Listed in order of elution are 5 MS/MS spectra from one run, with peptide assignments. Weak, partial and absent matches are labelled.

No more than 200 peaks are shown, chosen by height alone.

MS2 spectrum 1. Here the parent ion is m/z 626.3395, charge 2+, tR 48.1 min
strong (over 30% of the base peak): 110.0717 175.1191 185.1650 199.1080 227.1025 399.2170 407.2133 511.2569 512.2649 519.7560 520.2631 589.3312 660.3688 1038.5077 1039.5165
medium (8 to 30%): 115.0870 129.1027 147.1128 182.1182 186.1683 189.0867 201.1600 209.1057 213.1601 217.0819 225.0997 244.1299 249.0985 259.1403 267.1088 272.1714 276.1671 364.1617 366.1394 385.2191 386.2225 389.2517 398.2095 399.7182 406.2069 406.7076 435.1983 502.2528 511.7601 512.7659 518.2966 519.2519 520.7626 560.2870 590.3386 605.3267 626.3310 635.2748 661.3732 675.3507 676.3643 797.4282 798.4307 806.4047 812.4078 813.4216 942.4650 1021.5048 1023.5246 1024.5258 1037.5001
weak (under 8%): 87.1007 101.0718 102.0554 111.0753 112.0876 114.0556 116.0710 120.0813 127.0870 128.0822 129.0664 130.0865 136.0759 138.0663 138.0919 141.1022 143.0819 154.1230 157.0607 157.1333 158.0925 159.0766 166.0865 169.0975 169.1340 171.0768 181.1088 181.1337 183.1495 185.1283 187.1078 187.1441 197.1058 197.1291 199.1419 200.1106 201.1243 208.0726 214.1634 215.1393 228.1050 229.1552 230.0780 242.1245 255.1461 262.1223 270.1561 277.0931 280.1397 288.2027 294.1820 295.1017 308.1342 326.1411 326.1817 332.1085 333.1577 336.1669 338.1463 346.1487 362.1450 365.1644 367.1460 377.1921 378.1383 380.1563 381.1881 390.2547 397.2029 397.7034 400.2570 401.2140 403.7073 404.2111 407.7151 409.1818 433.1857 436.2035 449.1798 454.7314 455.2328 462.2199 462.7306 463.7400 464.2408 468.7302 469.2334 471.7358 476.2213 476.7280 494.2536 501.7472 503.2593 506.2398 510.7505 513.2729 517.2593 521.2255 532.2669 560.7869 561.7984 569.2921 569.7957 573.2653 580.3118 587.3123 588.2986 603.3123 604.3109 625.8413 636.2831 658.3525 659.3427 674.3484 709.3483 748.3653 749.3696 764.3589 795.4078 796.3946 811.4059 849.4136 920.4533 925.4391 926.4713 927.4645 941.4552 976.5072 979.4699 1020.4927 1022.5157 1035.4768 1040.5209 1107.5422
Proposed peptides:
- LVPEH[Oxidation]AAELTR (0.70)
Annotation: 175.1191 (y(1) +R); 276.1671 (y(2) +T); 389.2517 (y(3) +L); 518.2966 (y(4) +E); 589.3312 (y(5) +A); 660.3688 (y(6) +A); 813.4216 (y(7) +H[Oxidation]); 407.2133 (y(7)^2+); 942.4650 (y(8) +E); 471.7358 (y(8)^2+); 1039.5165 (y(9) +P); 520.2631 (y(9)^2+); 569.7957 (y(10)^2+ +V); 213.1601 (b(2) +LV); 976.5072 (b(9)); 158.0925 (y(1)-NH3); 259.1403 (y(2)-NH3); 795.4078 (y(7)-H2O); 796.3946 (y(7)-NH3); 398.2095 (y(7)-H2O^2+); 925.4391 (y(8)-NH3); 462.7306 (y(8)-H2O^2+); 1021.5048 (y(9)-H2O); 511.2569 (y(9)-H2O^2+); 185.1650 (a(2)); 115.0870 (AA-CO internal); 143.0819 (AA internal); 169.1340 (VP-CO internal); 187.1441 (LT-CO internal); 197.1291 (VP internal); 199.1080 (PE-CO internal); 215.1393 (LT internal); 225.0997 (H[Oxidation]A internal); 227.1025 (PE internal); 362.1450 (PEH[Oxidation]-H2O internal); 380.1563 (PEH[Oxidation] internal); 102.0554 (E immonium); 110.0717 (H immonium); 112.0876 (R-NH3 immonium); 111.0753 (H immonium isotope); 186.1683 (a(2) isotope); 200.1106 (PE-CO internal isotope); 214.1634 (b(2) isotope); 228.1050 (PE internal isotope); 390.2547 (y(3) isotope); 407.7151 (y(7)^2+ isotope); 511.7601 (y(9)-H2O^2+ isotope); 520.7626 (y(9)^2+ isotope); 590.3386 (y(5) isotope); 661.3732 (y(6) isotope); 1022.5157 (y(9)-H2O isotope); 1040.5209 (y(9) isotope)

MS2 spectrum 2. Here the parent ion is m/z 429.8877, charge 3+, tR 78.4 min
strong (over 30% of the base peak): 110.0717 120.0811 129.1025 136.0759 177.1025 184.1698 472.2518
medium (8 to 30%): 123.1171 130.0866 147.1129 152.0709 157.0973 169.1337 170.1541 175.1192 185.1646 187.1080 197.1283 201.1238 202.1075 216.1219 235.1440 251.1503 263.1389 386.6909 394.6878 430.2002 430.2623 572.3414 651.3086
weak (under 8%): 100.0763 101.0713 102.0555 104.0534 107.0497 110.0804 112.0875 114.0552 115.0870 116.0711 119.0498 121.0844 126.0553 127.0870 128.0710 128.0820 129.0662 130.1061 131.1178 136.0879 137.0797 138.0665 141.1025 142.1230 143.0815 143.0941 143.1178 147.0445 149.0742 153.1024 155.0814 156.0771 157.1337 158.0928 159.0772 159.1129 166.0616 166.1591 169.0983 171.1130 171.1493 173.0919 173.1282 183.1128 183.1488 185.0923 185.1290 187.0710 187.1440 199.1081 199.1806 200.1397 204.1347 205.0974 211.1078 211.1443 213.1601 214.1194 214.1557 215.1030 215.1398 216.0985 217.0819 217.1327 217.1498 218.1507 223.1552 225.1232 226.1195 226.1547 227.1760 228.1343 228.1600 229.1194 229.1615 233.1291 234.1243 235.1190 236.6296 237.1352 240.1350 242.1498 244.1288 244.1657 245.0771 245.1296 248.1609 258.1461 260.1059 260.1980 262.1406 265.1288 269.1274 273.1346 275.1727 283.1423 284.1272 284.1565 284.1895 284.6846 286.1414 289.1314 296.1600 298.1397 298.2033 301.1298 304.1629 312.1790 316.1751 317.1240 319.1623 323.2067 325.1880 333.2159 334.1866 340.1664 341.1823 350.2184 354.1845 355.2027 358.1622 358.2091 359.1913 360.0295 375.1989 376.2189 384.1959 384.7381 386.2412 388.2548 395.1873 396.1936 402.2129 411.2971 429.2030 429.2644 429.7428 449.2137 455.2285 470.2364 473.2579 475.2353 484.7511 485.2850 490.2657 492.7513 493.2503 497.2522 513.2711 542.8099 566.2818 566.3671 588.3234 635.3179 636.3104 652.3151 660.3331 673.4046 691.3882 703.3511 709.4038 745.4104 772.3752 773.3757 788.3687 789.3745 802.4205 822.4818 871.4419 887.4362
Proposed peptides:
- GVFPVH[Oxidation]YPAER (0.65)
- GVFP[Oxidation]VHYPAER (0.05)
The peaks do not settle the modification site.
Annotation (top candidate): 175.1192 (y(1) +R); 375.1989 (y(3) +AE); 472.2518 (y(4) +P); 236.6296 (y(4)^2+); 635.3179 (y(5) +Y); 788.3687 (y(6) +H[Oxidation]); 394.6878 (y(6)^2+); 887.4362 (y(7) +V); 566.2818 (y(9)^2+ +FP); 157.0973 (b(2) +GV); 304.1629 (b(3) +F); 492.7513 (b(9)^2+); 158.0928 (y(1)-NH3); 455.2285 (y(4)-NH3); 129.1025 (a(2)); 141.1025 (PA-CO internal); 169.0983 (PA internal); 169.1337 (PV-CO internal); 197.1283 (PV internal); 217.1327 (FP-CO internal); 245.1296 (FP internal); 289.1314 (H[Oxidation]Y-CO internal); 298.1397 (PAE internal); 317.1240 (H[Oxidation]Y internal); 497.2522 (FPVH[Oxidation] internal); 102.0555 (E immonium); 110.0717 (H immonium); 112.0875 (R-NH3 immonium); 120.0811 (F immonium); 136.0759 (Y immonium); 121.0844 (F immonium isotope); 130.1061 (a(2) isotope); 137.0797 (Y immonium isotope); 395.1873 (y(6)^2+ isotope); 473.2579 (y(4) isotope); 493.2503 (b(9)^2+ isotope); 789.3745 (y(6) isotope)

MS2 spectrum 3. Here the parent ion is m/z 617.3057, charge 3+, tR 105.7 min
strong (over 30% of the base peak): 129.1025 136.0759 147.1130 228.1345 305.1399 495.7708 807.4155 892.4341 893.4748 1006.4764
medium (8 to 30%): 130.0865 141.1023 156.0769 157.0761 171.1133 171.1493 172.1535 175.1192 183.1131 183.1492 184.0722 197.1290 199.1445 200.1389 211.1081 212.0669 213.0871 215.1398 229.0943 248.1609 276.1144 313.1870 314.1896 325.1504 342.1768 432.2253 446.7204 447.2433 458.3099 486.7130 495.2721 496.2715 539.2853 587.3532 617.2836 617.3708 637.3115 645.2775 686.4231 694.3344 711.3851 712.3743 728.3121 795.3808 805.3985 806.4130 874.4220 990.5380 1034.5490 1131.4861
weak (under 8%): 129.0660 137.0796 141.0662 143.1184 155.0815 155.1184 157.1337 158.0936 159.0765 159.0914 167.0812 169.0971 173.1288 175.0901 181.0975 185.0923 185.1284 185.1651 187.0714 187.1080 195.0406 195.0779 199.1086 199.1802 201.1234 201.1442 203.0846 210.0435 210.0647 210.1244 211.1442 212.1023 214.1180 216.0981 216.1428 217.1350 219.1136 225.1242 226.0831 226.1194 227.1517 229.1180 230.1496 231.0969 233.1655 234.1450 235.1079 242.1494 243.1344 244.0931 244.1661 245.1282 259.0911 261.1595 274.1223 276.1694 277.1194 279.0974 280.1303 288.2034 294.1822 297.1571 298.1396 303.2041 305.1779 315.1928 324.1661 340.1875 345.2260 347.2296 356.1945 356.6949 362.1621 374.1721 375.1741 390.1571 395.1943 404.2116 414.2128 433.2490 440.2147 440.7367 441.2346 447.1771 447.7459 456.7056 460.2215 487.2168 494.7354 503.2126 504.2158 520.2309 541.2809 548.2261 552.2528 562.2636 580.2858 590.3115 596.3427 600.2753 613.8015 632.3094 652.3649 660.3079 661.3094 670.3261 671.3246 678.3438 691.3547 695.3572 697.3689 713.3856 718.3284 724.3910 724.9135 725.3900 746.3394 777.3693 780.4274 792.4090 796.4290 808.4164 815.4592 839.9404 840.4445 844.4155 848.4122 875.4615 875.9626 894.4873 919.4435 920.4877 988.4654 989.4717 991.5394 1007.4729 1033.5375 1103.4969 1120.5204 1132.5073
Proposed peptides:
- SQNQGEFNEEVEIGLR picked at isotope +1 (0.65)
Annotation: 175.1192 (y(1) +R); 288.2034 (y(2) +L); 345.2260 (y(3) +G); 458.3099 (y(4) +I); 587.3532 (y(5) +E); 294.1822 (y(5)^2+); 686.4231 (y(6) +V); 815.4592 (y(7) +E); 216.0981 (b(2) +SQ); 158.0936 (y(1)-NH3)

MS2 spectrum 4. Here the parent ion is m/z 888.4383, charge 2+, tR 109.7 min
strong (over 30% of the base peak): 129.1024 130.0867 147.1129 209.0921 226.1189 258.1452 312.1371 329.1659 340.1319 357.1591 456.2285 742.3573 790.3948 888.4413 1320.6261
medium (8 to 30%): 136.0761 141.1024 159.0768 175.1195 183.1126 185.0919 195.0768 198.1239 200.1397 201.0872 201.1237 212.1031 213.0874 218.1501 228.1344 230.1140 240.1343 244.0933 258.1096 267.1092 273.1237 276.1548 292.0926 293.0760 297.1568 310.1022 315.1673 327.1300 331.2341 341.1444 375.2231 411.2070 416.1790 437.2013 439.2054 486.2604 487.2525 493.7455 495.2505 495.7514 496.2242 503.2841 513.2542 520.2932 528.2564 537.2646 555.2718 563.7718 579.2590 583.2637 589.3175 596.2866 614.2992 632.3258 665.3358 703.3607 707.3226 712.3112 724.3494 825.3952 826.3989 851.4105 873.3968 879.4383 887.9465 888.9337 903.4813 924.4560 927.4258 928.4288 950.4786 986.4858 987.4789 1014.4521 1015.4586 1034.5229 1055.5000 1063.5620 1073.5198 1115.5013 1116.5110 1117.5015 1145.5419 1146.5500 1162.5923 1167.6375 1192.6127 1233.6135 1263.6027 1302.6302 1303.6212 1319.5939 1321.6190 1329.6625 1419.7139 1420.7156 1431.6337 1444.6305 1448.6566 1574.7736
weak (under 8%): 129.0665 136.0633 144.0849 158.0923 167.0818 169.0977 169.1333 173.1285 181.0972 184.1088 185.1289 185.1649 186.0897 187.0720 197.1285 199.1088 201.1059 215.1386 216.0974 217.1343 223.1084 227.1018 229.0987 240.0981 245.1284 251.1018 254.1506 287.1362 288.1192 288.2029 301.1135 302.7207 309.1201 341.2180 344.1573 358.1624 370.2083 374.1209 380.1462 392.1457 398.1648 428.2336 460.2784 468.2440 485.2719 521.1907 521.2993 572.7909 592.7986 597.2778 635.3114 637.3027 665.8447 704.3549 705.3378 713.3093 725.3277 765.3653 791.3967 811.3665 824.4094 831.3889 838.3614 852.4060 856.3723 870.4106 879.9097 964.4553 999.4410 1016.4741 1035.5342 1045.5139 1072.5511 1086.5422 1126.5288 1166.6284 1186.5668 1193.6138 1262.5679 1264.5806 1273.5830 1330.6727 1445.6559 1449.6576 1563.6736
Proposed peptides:
- ISNMHELVFDEELAK picked at isotope +1 (0.99)
Annotation: 147.1129 (y(1) +K); 218.1501 (y(2) +A); 331.2341 (y(3) +L); 460.2784 (y(4) +E); 589.3175 (y(5) +E); 704.3549 (y(6) +D); 851.4105 (y(7) +F); 950.4786 (y(8) +V); 1063.5620 (y(9) +L); 1192.6127 (y(10) +E); 1329.6625 (y(11) +H); 665.3358 (y(11)^2+); 1574.7736 (y(13) +NM); 831.3889 (y(14)^2+ +S); 201.1237 (b(2) +IS); 315.1673 (b(3) +N); 583.2637 (b(5) +MH); 712.3112 (b(6) +E); 825.3952 (b(7) +L); 924.4560 (b(8) +V); 1186.5668 (b(10) +FD); 1444.6305 (b(12) +EE); 129.1024 (y(1)-H2O); 130.0867 (y(1)-NH3); 200.1397 (y(2)-H2O); 183.1126 (b(2)-H2O); 297.1568 (b(3)-H2O); 173.1285 (a(2)); 555.2718 (a(5)); 879.4383 (precursor-NH3^2+); 713.3093 (b(6) isotope); 826.3989 (b(7) isotope); 852.4060 (y(7) isotope); 1193.6138 (y(10) isotope); 1330.6727 (y(11) isotope)

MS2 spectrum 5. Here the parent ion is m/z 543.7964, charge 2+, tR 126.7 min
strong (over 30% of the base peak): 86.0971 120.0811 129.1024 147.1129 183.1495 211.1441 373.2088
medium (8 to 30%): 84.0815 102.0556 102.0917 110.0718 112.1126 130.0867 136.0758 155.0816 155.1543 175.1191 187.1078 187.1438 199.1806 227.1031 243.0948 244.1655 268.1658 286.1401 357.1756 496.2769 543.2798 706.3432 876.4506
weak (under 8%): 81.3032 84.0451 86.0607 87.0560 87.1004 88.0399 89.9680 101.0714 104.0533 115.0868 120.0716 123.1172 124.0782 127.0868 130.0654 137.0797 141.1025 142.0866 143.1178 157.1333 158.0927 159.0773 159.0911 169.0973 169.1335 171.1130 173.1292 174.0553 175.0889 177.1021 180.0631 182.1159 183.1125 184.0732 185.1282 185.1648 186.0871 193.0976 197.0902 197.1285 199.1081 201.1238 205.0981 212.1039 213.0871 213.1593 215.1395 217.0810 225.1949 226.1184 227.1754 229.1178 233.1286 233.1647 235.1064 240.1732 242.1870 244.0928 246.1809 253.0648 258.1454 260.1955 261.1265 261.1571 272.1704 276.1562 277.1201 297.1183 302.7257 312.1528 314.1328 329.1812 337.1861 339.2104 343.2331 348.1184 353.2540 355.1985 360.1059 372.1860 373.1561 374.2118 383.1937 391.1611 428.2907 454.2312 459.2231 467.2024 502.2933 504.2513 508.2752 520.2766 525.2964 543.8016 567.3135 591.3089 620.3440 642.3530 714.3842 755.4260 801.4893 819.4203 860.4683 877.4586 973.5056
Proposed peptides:
- [Delta:H(2)C(2)]-IAGLDAFPEK (0.90)
Annotation: 147.1129 (y(1) +K); 276.1562 (y(2) +E); 373.2088 (y(3) +P); 520.2766 (y(4) +F); 591.3089 (y(5) +A); 706.3432 (y(6) +D); 819.4203 (y(7) +L); 876.4506 (y(8) +G); 211.1441 (b(2) +[Delta:H(2)C(2)]-IA); 268.1658 (b(3) +G); 496.2769 (b(5) +LD); 567.3135 (b(6) +A); 714.3842 (b(7) +F); 129.1024 (y(1)-H2O); 130.0867 (y(1)-NH3); 258.1454 (y(2)-H2O); 355.1985 (y(3)-H2O); 112.1126 (a(1)); 183.1495 (a(2)); 240.1732 (a(3)); 143.1178 (GL-CO internal); 171.1130 (GL internal); 199.1081 (PE-CO internal); 201.1238 (LD-CO internal); 227.1031 (PE internal); 229.1178 (LD internal); 286.1401 (GLD internal); 357.1756 (AGLD internal); 84.0451 (E-H2O immonium); 84.0815 (K-NH3 immonium); 86.0971 (L/I immonium); 88.0399 (D immonium); 102.0556 (E immonium); 120.0811 (F immonium); 87.1004 (L/I immonium isotope); 374.2118 (y(3) isotope); 877.4586 (y(8) isotope)

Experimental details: Organisms in this study: Caenorhabditis elegans and Homo sapiens. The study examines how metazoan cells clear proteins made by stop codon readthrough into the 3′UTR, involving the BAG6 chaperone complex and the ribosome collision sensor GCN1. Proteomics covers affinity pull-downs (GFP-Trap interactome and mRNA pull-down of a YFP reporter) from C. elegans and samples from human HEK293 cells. Digestion protease: trypsin. The mass spectrometer used was Q Exactive HF, with HCD as the fragmentation method.